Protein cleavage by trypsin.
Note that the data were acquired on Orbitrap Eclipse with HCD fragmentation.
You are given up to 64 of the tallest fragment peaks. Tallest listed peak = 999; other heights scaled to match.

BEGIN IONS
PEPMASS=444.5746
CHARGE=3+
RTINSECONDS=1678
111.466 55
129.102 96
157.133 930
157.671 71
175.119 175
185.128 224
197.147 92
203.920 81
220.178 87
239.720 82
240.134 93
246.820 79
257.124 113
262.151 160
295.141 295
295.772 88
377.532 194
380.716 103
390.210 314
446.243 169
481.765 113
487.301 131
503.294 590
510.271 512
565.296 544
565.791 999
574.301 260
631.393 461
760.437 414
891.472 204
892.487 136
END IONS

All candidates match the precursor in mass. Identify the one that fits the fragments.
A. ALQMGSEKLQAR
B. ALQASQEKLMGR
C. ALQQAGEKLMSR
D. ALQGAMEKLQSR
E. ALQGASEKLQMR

Select D (ALQGAMEKLQSR). The counts of b and y ions that match are 5 for A, 4 for B, 7 for C, 13 for D and 7 for E.

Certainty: confident
Annotation:
a2 157.133
y1 175.119
b2 185.128
internal-QGA 257.124
y2 262.151
y6++ 380.716
y3 390.210
y7++ 446.243
y8++ 481.765
y4 503.294
y9++ 510.271
y10-H2O++ 565.296
y10-NH3++ 565.791
y10++ 574.301
y5 631.393
y6 760.437
y7 891.472